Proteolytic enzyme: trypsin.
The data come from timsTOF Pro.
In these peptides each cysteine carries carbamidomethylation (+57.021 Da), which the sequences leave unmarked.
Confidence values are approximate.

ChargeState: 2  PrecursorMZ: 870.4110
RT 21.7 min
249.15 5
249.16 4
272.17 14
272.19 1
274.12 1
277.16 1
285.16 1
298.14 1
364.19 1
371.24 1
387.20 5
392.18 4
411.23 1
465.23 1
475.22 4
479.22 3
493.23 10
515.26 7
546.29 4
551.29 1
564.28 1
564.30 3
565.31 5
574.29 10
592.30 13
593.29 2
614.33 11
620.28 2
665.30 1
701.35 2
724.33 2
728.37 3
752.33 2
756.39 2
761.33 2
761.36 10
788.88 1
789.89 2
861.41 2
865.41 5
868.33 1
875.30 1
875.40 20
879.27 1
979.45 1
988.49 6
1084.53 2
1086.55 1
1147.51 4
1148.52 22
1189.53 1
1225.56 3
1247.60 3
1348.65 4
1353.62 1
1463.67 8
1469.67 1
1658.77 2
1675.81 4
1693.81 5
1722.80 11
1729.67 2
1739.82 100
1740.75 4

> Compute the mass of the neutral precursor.
1738.807 Da, from (m/z − 1.00728) × 2.

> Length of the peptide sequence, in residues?
Peptide length = 14 residues.

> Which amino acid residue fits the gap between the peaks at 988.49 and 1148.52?
The observed gap, 160.03, agrees with the residue mass of cysteine (C) with carbamidomethylation, 160.03.

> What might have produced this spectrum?
#1 YLDTVCLNM[Oxidation]VQDPR [99%]

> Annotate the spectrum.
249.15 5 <unassigned>
249.16 4 <a2>
272.17 14 <y2>
272.19 1 <unassigned>
274.12 1 <internal-CL>
277.16 1 <b2>
285.16 1 <unassigned>
298.14 1 <unassigned>
364.19 1 <a3>
371.24 1 <unassigned>
387.20 5 <y3>
392.18 4 <b3>
411.23 1 <unassigned>
465.23 1 <a4>
475.22 4 <b4-H2O>
479.22 3 <unassigned>
493.23 10 <b4>
515.26 7 <y4>
546.29 4 <unassigned>
551.29 1 <unassigned>
564.28 1 <unassigned>
564.30 3 <a5>
565.31 5 <unassigned>
574.29 10 <b5-H2O>
592.30 13 <b5>
593.29 2 <unassigned>
614.33 11 <y5>
620.28 2 <unassigned>
665.30 1 <unassigned>
701.35 2 <unassigned>
724.33 2 <unassigned>
728.37 3 <unassigned>
752.33 2 <b6>
756.39 2 <unassigned>
761.33 2 <unassigned>
761.36 10 <y6>
788.88 1 <y13 2+>
789.89 2 <unassigned>
861.41 2 <p-H2O 2+>
865.41 5 <b7>
868.33 1 <unassigned>
875.30 1 <unassigned>
875.40 20 <y7>
879.27 1 <unassigned>
979.45 1 <b8>
988.49 6 <y8>
1084.53 2 <unassigned>
1086.55 1 <unassigned>
1147.51 4 <unassigned>
1148.52 22 <y9>
1189.53 1 <unassigned>
1225.56 3 <b10>
1247.60 3 <y10>
1348.65 4 <y11>
1353.62 1 <b11>
1463.67 8 <y12>
1469.67 1 <unassigned>
1658.77 2 <unassigned>
1675.81 4 <unassigned>
1693.81 5 <unassigned>
1722.80 11 <unassigned>
1729.67 2 <unassigned>
1739.82 100 <p>
1740.75 4 <unassigned>

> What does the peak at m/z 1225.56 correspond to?
m/z 1225.56 = b10; the first 10 residues (YLDTVCLNMV), charge 1+.

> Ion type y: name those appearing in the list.
y2, y3, y4, y5, y6, y7, y8, y9, y10, y11, y12 and y13.

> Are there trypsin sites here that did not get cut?
There are none.

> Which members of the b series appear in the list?
b2, b3, b4, b5, b6, b7, b8, b10 and b11.